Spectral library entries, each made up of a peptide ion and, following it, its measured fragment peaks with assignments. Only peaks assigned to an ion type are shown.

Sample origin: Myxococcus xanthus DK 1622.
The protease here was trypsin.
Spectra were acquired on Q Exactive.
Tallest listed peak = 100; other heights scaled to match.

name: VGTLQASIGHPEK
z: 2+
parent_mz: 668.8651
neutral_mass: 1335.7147
masses: [110.071,129.103,141.066,147.113,157.098,159.077,187.145,215.139,240.134,242.150,258.144,373.207,475.242,567.287,767.403,838.443,949.473,966.499]
heights: [12.9,15.5,15.8,24.0,14.1,25.9,16.0,12.5,50.0,18.4,88.9,100.0,15.0,17.9,70.8,81.0,50.3,46.7]
ann: ["immonium H","a2","internal-GT-H2O","y1","b2","internal-GT","internal-TL-CO","internal-TL","b3-H2O","internal-LQ","b3","y3","y9-NH3²⁺","y5","y7","y8","y9-NH3","y9"]
Reliability: 99%

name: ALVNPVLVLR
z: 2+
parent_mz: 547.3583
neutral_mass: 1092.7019
masses: [86.097,87.056,157.134,169.134,175.119,185.129,186.122,197.129,214.119,284.196,288.202,348.742,387.271,500.355,599.421,696.476,810.519,909.586]
heights: [100.0,6.4,58.9,9.3,17.6,78.6,3.3,7.3,17.7,13.9,6.2,30.9,7.6,13.9,5.6,81.3,53.0,24.7]
ann: ["immonium L/I","immonium N","a2","internal-PV-CO","y1","b2","internal-VN-CO","internal-PV","internal-VN","b3","y2","y6²⁺","y3","y4","y5","y6","y7","y8"]
Reliability: 99%

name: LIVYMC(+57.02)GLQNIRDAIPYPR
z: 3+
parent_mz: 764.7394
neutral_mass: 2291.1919
masses: [175.119,185.165,199.181,213.159,227.175,235.144,255.145,263.139,272.172,326.244,532.288,607.837,671.863,716.411,728.409,756.918,831.437,836.932,902.454,983.986,1033.520]
heights: [12.5,7.4,95.8,7.8,100.0,18.6,13.9,23.8,7.3,21.7,26.5,6.1,8.2,21.9,7.5,37.6,5.5,60.5,61.2,90.3,95.1]
ann: ["y1","internal-IV-CO","a2","internal-IV","b2","internal-VY-CO","y2-NH3","internal-VY","y2","b3","y4","y10²⁺","y11²⁺","y6","y12²⁺","y13²⁺","y7","y14²⁺","y15²⁺","y16²⁺","y17²⁺"]
Reliability: 99%